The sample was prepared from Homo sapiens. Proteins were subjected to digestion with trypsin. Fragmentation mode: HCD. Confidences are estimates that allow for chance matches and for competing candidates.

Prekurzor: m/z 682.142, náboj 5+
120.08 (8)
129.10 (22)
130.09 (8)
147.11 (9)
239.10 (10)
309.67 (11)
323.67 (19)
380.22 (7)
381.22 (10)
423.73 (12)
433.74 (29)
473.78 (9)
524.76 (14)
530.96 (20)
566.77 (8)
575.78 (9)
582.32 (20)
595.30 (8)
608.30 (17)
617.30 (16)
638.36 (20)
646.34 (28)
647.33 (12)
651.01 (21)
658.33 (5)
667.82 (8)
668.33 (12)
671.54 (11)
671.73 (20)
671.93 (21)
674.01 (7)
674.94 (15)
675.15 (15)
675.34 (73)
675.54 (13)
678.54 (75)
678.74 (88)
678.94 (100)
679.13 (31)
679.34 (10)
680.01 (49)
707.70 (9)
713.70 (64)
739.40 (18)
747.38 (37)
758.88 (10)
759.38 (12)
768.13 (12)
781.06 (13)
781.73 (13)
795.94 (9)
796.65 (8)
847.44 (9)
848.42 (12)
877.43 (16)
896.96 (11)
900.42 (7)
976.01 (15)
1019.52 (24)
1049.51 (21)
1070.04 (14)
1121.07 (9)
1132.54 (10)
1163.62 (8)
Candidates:
  QPITSHLSSDTTTSGTSDLKGEPAETRVESFK - 90%
Mods: none
Theoretical neutral mass: 3405.6536 Da
Explained intensity: 72%
Cleavages seen: 15 of 31
Precursor neutral mass: 3405.674 Da
Assignments:
120.08 (8) (imm F)
129.10 (22) (y1-H2O)
130.09 (8) (y1-NH3)
147.11 (9) (y1)
239.10 (10) (n/a)
309.67 (11) (n/a)
323.67 (19) (b6-H2O(2+))
380.22 (7) (b7-H2O(2+))
381.22 (10) (y3)
423.73 (12) (b8-H2O(2+))
433.74 (29) (y7(2+))
473.78 (9) (n/a)
524.76 (14) (b10-H2O(2+))
530.96 (20) (y14(3+))
566.77 (8) (n/a)
575.78 (9) (b11-NH3(2+))
582.32 (20) (y10(2+))
595.30 (8) (n/a)
608.30 (17) (n/a)
617.30 (16) (n/a)
638.36 (20) (n/a)
646.34 (28) (b6-H2O)
647.33 (12) (b6-NH3)
651.01 (21) (y18(3+))
658.33 (5) (n/a)
667.82 (8) (n/a)
668.33 (12) (n/a)
671.54 (11) (n/a)
671.73 (20) (n/a)
671.93 (21) (n/a)
674.01 (7) (n/a)
674.94 (15) (n/a)
675.15 (15) (n/a)
675.34 (73) (y12(2+))
675.54 (13) (n/a)
678.54 (75) (precursor-H2O(5+))
678.74 (88) (precursor-NH3(5+))
678.94 (100) (precursor-NH3(5+) M+1)
679.13 (31) (n/a)
679.34 (10) (n/a)
680.01 (49) (y19(3+))
707.70 (9) (n/a)
713.70 (64) (y20(3+))
739.40 (18) (y13(2+))
747.38 (37) (y21(3+))
758.88 (10) (n/a)
759.38 (12) (n/a)
768.13 (12) (n/a)
781.06 (13) (y22(3+))
781.73 (13) (n/a)
795.94 (9) (y14(2+))
796.65 (8) (n/a)
847.44 (9) (b8-NH3)
848.42 (12) (y24(3+))
877.43 (16) (y25(3+))
896.96 (11) (y16(2+))
900.42 (7) (b18-NH3(2+))
976.01 (15) (y18(2+))
1019.52 (24) (y19(2+))
1049.51 (21) (b10-NH3)
1070.04 (14) (y20(2+))
1121.07 (9) (n/a)
1132.54 (10) (n/a)
1163.62 (8) (y10)